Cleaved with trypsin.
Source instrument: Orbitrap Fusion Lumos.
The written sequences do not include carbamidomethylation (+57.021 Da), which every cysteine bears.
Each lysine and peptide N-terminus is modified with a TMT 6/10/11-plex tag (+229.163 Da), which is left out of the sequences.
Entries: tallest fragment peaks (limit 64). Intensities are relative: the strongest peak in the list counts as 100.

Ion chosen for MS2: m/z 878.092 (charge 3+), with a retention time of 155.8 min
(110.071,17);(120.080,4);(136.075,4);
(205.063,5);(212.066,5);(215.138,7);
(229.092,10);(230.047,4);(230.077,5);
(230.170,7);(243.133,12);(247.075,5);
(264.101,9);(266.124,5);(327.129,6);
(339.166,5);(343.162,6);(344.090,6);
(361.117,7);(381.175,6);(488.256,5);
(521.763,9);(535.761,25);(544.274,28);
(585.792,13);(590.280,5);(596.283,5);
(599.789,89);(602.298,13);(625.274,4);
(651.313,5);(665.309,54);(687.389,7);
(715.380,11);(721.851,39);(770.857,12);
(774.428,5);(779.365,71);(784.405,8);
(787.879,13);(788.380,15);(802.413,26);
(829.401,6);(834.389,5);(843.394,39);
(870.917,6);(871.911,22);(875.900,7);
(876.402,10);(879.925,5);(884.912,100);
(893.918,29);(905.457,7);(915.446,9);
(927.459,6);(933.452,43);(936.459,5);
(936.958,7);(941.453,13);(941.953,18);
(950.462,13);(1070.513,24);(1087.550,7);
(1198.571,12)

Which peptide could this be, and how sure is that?
  EENLSMHQMLDQTLLELNNM, probability 99%

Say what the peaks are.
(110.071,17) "immonium H";(120.080,4) "?";(136.075,4) "?";
(205.063,5) "?";(212.066,5) "?";(215.138,7) "int TL";
(229.092,10) "int NN";(230.047,4) "?";(230.077,5) "?";
(230.170,7) "tag ion";(243.133,12) "int LE";(247.075,5) "y_2-NH3";
(264.101,9) "y_2";(266.124,5) "int HQ";(327.129,6) "?";
(339.166,5) "?";(343.162,6) "?";(344.090,6) "?";
(361.117,7) "y_3-NH3";(381.175,6) "?";(488.256,5) "b_2";
(521.763,9) "?";(535.761,25) "b_7²⁺";(544.274,28) "?";
(585.792,13) "?";(590.280,5) "?";(596.283,5) "?";
(599.789,89) "b_8²⁺";(602.298,13) "b_3";(625.274,4) "?";
(651.313,5) "?";(665.309,54) "b_9²⁺";(687.389,7) "a_4";
(715.380,11) "b_4";(721.851,39) "b_10²⁺";(770.857,12) "b_11-NH3²⁺";
(774.428,5) "?";(779.365,71) "b_11²⁺";(784.405,8) "b_5-H2O";
(787.879,13) "?";(788.380,15) "?";(802.413,26) "b_5";
(829.401,6) "?";(834.389,5) "b_12-H2O²⁺";(843.394,39) "b_12²⁺";
(870.917,6) "?";(871.911,22) "?";(875.900,7) "?";
(876.402,10) "?";(879.925,5) "?";(884.912,100) "b_13-H2O²⁺";
(893.918,29) "b_13²⁺";(905.457,7) "a_6";(915.446,9) "b_6-H2O";
(927.459,6) "?";(933.452,43) "b_6";(936.459,5) "?";
(936.958,7) "?";(941.453,13) "b_14-H2O²⁺";(941.953,18) "b_14-NH3²⁺";
(950.462,13) "b_14²⁺";(1070.513,24) "b_7";(1087.550,7) "?";
(1198.571,12) "b_8"

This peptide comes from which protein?
Tropomyosin 1 (TPM1, A0ABI7YX75), residues 307 to 326.

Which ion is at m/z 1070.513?
That's b_7 at m/z 1070.513, in other words the first 7 residues (EENLSMH), charge 1+.